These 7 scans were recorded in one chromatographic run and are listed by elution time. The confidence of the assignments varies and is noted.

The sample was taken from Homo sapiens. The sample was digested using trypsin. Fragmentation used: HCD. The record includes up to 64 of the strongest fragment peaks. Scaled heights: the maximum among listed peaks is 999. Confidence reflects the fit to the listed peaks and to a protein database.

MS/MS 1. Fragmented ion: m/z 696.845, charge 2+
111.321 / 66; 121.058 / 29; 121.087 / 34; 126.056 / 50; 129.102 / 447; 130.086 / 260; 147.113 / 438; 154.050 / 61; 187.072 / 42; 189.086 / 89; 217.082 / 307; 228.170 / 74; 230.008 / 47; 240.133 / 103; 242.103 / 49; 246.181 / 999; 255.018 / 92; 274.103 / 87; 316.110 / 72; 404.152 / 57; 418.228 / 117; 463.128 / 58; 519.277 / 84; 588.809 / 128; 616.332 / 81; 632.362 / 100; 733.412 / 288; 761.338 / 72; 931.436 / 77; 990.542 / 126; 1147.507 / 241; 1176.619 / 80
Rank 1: SEGEEKTLTGDVK
Reliability: near certain
Ions assigned: {"y1-H2O": 129.102, "y1-NH3": 130.086, "y1": 147.113, "int EG": 187.072, "a2": 189.086, "b2": 217.082, "y2-H2O": 228.170, "y2": 246.181, "b3": 274.103, "y4": 418.228, "y5": 519.277, "y11++": 588.809, "y6": 632.362, "y7": 733.412, "b7": 761.338, "y9": 990.542, "b11": 1147.507, "y11": 1176.619}

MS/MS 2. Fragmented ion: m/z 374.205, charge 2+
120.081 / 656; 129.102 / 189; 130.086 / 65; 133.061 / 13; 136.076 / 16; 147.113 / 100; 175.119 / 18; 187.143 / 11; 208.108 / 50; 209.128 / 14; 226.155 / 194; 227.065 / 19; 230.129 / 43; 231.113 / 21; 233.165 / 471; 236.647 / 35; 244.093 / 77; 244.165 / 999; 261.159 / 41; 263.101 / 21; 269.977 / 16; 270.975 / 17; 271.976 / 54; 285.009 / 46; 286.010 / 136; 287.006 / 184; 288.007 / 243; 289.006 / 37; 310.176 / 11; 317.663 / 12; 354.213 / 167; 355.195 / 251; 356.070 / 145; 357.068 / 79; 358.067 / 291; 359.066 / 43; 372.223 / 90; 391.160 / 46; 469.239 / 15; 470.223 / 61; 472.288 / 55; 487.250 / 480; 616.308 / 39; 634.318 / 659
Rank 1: LFDQPK
Reliability: near certain
Ions assigned: {"immonium F": 120.081, "y1-H2O": 129.102, "y1-NH3": 130.086, "y1": 147.113, "y2-H2O": 226.155, "a2": 233.165, "int DQ": 244.093, "y2": 244.165, "b2": 261.159, "int FD": 263.101, "y5++": 317.663, "y3-H2O": 354.213, "y3-NH3": 355.195, "y3": 372.223, "int FDQ": 391.160, "y4-H2O": 469.239, "y4-NH3": 470.223, "y4": 487.250, "y5-H2O": 616.308, "y5": 634.318}

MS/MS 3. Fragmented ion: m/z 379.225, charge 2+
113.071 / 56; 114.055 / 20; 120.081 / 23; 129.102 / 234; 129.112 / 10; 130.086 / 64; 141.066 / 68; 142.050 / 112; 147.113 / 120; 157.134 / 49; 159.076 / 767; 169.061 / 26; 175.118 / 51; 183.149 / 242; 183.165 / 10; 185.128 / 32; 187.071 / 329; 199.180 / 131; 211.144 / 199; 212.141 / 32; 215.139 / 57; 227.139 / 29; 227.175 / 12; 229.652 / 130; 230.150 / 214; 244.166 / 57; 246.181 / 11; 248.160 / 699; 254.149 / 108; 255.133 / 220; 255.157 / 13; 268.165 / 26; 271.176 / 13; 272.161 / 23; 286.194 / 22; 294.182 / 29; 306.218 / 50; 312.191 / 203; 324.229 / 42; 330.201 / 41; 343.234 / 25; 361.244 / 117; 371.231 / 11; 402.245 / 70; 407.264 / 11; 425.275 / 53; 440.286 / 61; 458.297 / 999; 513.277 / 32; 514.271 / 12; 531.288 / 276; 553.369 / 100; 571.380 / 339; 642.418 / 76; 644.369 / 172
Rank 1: N[+0.9840]ALPITK
Reliability: near certain
Ions assigned: {"y1-H2O": 129.102, "y1-NH3": 130.086, "y1": 147.113, "int AL-CO": 157.134, "a2": 159.076, "b2-H2O": 169.061, "int LP-CO": 183.149, "int AL": 185.128, "b2": 187.071, "int LP": 211.144, "int IT": 215.139, "y4++": 229.652, "y2-H2O": 230.150, "y2": 248.160, "a3": 272.161, "y5++": 286.194, "int PIT-H2O": 294.182, "int PIT": 312.191, "int LPI": 324.229, "y3-H2O": 343.234, "y3": 361.244, "int LPIT": 425.275, "y4-H2O": 440.286, "y4": 458.297, "y5-H2O": 553.369, "y5": 571.380, "y6": 642.418}

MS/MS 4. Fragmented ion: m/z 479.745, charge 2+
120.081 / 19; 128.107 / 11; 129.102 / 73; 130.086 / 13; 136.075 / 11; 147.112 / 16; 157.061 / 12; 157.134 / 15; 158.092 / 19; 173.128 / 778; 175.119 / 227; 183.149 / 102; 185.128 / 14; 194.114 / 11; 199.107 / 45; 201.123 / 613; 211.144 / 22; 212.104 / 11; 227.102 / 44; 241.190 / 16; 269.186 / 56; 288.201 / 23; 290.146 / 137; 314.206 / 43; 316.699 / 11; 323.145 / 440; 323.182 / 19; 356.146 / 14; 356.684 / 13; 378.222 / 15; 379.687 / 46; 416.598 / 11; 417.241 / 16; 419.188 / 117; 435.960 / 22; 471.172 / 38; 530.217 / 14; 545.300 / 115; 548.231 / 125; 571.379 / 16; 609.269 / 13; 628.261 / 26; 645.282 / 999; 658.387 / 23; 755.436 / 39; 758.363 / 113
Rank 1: SLLPEEDR
Reliability: near certain
Ions assigned: {"y1-NH3": 158.092, "a2": 173.128, "y1": 175.119, "int LP-CO": 183.149, "int PE-CO": 199.107, "b2": 201.123, "int LP": 211.144, "int PE": 227.102, "y2": 290.146, "b3": 314.206, "y5++": 323.145, "int PEE": 356.146, "y6++": 379.687, "y3": 419.188, "int PEED": 471.172, "y4-H2O": 530.217, "y4": 548.231, "y5-NH3": 628.261, "y5": 645.282, "y6": 758.363}

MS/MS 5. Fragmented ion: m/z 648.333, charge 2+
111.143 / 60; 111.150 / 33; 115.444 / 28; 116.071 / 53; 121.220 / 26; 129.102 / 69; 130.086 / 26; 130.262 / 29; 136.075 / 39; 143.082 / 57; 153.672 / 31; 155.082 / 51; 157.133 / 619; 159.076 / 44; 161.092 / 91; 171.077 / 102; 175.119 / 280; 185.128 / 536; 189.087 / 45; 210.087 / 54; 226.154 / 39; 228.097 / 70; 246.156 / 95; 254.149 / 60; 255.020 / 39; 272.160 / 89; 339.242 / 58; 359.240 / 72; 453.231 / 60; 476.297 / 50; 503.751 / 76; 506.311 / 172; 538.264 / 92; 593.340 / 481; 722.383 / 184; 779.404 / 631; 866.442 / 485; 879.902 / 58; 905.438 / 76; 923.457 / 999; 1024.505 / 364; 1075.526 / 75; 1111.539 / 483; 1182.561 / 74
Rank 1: LASTGSGQ[+0.9840]SFLAR
Reliability: near certain
Ions assigned: {"a2": 157.133, "int AS": 159.076, "int ST-CO": 161.092, "int ST-H2O": 171.077, "y1": 175.119, "b2": 185.128, "int ST": 189.087, "y2": 246.156, "b3-H2O": 254.149, "b3": 272.160, "y3": 359.240, "y9-H2O++": 453.231, "y10-H2O++": 503.751, "y4": 506.311, "y5": 593.340, "y6": 722.383, "y7": 779.404, "y8": 866.442, "y9": 923.457, "y10": 1024.505, "y11": 1111.539}

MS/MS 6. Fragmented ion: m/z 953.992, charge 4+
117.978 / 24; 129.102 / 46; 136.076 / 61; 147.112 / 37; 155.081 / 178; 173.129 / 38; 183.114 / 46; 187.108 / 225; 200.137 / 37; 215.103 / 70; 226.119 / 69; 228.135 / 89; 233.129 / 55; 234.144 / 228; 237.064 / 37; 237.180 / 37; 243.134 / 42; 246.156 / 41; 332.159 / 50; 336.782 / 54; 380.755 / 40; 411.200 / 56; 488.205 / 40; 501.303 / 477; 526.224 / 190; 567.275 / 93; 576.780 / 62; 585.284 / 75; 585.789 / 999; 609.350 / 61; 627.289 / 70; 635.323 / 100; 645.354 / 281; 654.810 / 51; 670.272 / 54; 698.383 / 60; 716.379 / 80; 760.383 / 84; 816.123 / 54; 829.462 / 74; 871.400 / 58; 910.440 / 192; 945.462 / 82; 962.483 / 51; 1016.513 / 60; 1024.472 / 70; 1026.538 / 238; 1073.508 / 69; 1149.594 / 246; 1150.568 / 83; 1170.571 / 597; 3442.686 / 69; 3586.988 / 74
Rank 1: DVTTSVLIVNNKAHMVTLDYTVQVPGAGQDGSPGLSK picked at isotope +1
Reliability: very likely
Ions assigned: {"y1-H2O": 129.102, "immonium Y": 136.076, "y1": 147.112, "int PG": 155.081, "a2": 187.108, "int KA": 200.137, "b2": 215.103, "int PGA": 226.119, "int VQ": 228.135, "y2": 234.144, "int PGAGQ": 411.200, "y5": 501.303, "int PGAGQD": 526.224, "y13-H2O++": 576.780, "b6-H2O": 585.284, "y13++": 585.789, "y14++": 635.323, "y7": 645.354, "b7": 716.379, "y8": 760.383, "b8": 829.462, "y10": 945.462, "b19++": 1026.538, "y12": 1073.508, "b21-H2O++": 1149.594, "y13": 1170.571}

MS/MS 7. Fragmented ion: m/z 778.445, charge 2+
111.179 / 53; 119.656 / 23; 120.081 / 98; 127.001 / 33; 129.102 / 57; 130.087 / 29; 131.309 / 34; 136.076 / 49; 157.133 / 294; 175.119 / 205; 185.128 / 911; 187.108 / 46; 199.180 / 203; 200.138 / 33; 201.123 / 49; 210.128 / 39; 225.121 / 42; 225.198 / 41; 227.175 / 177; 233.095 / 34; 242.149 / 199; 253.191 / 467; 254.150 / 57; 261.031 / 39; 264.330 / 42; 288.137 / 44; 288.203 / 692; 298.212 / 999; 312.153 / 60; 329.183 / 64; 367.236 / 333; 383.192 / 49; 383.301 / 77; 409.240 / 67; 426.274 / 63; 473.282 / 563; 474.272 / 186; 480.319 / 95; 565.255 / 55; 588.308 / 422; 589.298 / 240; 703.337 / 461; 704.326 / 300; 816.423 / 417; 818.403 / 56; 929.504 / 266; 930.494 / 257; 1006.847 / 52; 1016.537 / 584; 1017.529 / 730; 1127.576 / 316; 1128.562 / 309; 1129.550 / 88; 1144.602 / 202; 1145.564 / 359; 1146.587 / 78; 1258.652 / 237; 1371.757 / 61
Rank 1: IALLQSLLDDANLR picked at isotope +1
Reliability: toss-up
Competing matches: IALLQ[+0.9840]SLLDDANLR [long shot]
Ions assigned, taking the likeliest candidate: {"a2": 157.133, "y1": 175.119, "b2": 185.128, "int LL-CO": 199.180, "int SL": 201.123, "int LL": 227.175, "int LQ": 242.149, "y2": 288.203, "b3": 298.212, "int LQS": 329.183, "int ALLQ": 426.274, "y4": 473.282, "y5": 588.308, "y6": 703.337, "y7": 816.423, "y8": 929.504, "y9": 1016.537, "y10-NH3": 1127.576, "y10": 1144.602}